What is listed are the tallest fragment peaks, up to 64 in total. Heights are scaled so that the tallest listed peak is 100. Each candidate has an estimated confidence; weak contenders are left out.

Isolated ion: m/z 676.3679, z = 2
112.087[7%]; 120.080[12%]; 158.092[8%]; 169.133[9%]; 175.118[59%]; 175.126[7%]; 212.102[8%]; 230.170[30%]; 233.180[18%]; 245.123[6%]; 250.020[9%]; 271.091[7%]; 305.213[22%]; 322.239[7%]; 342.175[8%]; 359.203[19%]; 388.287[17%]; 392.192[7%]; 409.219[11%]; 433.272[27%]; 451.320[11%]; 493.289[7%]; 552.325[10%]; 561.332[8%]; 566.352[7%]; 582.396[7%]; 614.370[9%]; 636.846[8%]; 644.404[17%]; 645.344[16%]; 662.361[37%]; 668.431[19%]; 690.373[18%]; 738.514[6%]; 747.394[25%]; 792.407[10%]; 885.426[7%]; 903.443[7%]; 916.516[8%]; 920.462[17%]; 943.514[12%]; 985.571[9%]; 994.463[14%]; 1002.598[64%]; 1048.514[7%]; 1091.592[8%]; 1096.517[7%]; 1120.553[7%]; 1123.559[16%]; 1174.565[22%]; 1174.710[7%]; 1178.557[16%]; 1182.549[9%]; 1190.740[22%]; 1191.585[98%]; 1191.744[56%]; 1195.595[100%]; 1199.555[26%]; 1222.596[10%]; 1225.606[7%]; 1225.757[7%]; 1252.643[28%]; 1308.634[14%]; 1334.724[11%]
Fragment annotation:
ion	m/z
y1 +R	175.118
y3 +FS	409.219
y6 +GPV	662.361
b1 +(tmtpro)-Q	433.272
b2 +Q	561.332
b3 +E	690.373
b4 +G	747.394
b6 +PV	943.514
y1-NH3	158.092
y2-NH3	245.123
y3-NH3	392.192
immonium R-NH3	112.087
immonium F	120.080
tag ion	305.213
Top candidate: (tmtpro)-QQEGPVFSR (confidence 99%)
Share of listed intensity explained: 23%
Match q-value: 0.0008
Measured neutral mass: 1350.721 Da

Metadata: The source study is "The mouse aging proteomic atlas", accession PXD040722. organism=Mus musculus. Experimental condition: strain: C57BL/6J; genotype: wild type; mixed in run: ages 6, 15, 24 and 30 months. Enzymatic digestion was performed using trypsin. Spectra from Orbitrap Fusion Lumos.